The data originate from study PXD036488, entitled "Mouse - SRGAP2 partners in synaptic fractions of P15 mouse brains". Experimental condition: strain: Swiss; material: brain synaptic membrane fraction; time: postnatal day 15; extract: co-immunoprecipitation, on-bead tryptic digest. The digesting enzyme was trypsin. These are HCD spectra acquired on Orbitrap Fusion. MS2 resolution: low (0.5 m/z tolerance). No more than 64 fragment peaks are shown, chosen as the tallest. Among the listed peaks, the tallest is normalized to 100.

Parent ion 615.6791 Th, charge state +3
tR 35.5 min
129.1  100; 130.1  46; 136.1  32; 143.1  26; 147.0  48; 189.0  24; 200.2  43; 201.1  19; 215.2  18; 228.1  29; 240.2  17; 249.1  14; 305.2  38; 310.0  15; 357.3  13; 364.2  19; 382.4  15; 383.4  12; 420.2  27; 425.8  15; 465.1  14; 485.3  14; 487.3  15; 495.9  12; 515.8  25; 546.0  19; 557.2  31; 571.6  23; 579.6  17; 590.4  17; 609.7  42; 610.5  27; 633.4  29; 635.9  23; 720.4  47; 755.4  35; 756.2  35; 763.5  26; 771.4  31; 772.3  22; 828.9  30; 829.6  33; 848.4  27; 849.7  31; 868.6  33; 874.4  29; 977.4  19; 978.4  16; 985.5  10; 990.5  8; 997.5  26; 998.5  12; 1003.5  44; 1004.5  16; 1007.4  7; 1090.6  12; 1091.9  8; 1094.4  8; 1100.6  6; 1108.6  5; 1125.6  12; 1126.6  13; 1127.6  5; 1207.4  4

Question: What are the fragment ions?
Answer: 147.0 is y1+ +K | 305.2 is y3+ +GT | 420.2 is y4+ +D | 557.2 is y5+ +H | 720.4 is y6+ +Y | 848.4 is y7+ +K | 977.4 is y8+ +E | 1090.6 is y9+ +L | 546.0 is y9++ | 364.2 is y9+++ | 828.9 is y14++ | 189.0 is b2+ +ST | 755.4 is b7+ | 868.6 is b8+ +L | 997.5 is b9+ +E | 1125.6 is b10+ +K | 849.7 is b15++ | 129.1 is y1-H2O+ | 763.5 is y13-H2O++ | 425.8 is b8-H2O++ | 1108.6 is b10-NH3+ | 635.9 is b11-H2O++ | 609.7 is precursor-H2O+++ | 136.1 is imm(Y) | 998.5 is b9+ iso1

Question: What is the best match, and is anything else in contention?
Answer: STLARLILEKYHDGTK - 99%

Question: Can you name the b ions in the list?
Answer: b2, b7, b8, b9, b10 and b15.